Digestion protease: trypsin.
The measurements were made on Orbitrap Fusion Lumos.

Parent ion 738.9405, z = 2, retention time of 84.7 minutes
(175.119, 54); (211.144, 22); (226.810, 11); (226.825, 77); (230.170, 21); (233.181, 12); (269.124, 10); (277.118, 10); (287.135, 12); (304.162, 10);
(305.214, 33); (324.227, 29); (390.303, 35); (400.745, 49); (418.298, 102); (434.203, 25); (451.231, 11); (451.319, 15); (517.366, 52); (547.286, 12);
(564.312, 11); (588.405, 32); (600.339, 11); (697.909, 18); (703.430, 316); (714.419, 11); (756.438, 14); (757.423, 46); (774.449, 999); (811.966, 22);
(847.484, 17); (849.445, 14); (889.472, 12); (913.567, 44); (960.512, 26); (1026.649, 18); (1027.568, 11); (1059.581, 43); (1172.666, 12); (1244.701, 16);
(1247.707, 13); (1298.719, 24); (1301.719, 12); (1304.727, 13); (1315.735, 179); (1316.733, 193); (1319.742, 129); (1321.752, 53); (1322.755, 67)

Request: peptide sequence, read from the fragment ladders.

For the precursor at m/z 738.9405 in charge state 2+, the neutral mass is 1475.866 Da.

From a start of water plus a proton (19.018), the y ions read from the C-terminal end:
y1 175.119: +156.101 = R
y2 304.162: +129.043 = E
y3 451.231: +147.069 = F
y4 564.312: +113.081 = L/I
y6 774.449: +210.137 = perhaps L/I + P (order unknown)
y7 889.472: +115.023 = D
y8 960.512: +71.040 = A
y9 1059.581: +99.069 = V
From the last y ion to the whole peptide (MH+): 417.29 = L/I with the terminal +304.21

b ions: N-terminus first, starting mass one proton (1.007):
b1 418.298: +417.291 = L/I with the terminal +304.21
b2 517.366: +99.068 = V
b3 588.405: +71.039 = A
b4 703.430: +115.025 = D
b6 913.567: +210.137 = perhaps L/I + P (order unknown)
b7 1026.649: +113.082 = L/I
The last b ion falls 432.21 short of MH+ minus water, which corresponds to a gap (residues unknown)

Partial sequence: (tmtpro)-LVAD[210.137]LFER. L = Leu or Ile.

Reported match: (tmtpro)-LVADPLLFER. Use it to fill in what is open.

210.137 = PL (calculated 210.137)
Calculated mass 1475.867 Da; observed 1475.866 Da.

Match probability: 99%
Fragment ions:
y1: 175.119
y2: 304.162
y3: 451.231
y4: 564.312
y6: 774.449
y7: 889.472
y8: 960.512
y9: 1059.581
b1: 418.298
b2: 517.366
b3: 588.405
b4: 703.430
b6: 913.567
b7: 1026.649
y2-NH3: 287.135
y3-NH3: 434.203
y4-NH3: 547.286
y6-H2O: 756.438
y6-NH3: 757.423
a1: 390.303
int(PL): 211.144
int(FE): 277.118
int(PLL): 324.227
int(PLLFE): 600.339
cleaved tag: 305.214